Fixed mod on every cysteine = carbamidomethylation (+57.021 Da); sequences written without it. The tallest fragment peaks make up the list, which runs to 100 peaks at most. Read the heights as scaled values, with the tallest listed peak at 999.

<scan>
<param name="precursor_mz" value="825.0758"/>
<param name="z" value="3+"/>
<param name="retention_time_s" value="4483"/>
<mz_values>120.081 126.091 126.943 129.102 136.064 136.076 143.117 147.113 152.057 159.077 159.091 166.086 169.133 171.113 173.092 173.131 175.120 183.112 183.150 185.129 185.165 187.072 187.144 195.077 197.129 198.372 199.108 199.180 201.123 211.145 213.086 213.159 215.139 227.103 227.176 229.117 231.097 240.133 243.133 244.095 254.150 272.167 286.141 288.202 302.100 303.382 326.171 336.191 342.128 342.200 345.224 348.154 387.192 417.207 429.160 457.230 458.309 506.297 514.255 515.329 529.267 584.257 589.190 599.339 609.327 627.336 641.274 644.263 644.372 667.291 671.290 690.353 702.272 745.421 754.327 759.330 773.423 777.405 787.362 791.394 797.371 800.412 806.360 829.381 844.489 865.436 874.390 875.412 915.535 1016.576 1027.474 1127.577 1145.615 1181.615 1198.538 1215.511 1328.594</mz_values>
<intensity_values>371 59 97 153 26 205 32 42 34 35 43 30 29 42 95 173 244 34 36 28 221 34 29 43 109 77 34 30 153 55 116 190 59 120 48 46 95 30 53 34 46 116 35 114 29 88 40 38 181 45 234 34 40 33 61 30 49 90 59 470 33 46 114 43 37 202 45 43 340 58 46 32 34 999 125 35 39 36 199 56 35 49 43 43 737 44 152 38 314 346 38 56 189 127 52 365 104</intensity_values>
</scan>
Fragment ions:
  175.120 y1 +R
  288.202 y2 +L
  345.224 y3 +G
  458.309 y4 +L
  515.329 y5 +G
  644.372 y6 +E
  745.421 y7 +T
  844.489 y8 +V
  915.535 y9 +A
  1016.576 y10 +T
  1145.615 y11 +E
  800.412 y15++
  213.159 b2 +LV
  342.200 b3 +E
  457.230 b4 +D
  514.255 b5 +G
  627.336 b6 +I
  787.362 b7 +C
  874.390 b8 +S
  1215.511 b11 +PED
  1328.594 b12 +I
  791.394 y15-H2O++
  609.327 b6-H2O
  185.165 a2
  599.339 a6
  143.117 int GI-CO
  159.077 int EG-CO
  171.113 int GI
  173.092 int TA
  183.112 int VT-H2O
  187.072 int EG
  199.108 int PE-CO
  201.123 int VT
  213.086 int ET-H2O
  215.139 int IE-CO
  227.103 int PE
  229.117 int VE
  231.097 int ET
  243.133 int IE
  286.141 int DGI
  302.100 int EDG
  342.128 int PED
  429.160 int SPED
  584.257 int PEDIE
Peptide: LVEDGICSPEDIETAVTEGLGLR 99%
PTMs: only the fixed ones
Formula: C104H173N27O40S
Precursor error: +0.1 ppm
Intensity explained: 67%
Cleavages seen: 19 of 22
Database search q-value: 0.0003
Observed mass: 2472.206 Da

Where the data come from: The enzyme used for digestion was trypsin. Fragment ions were generated by HCD.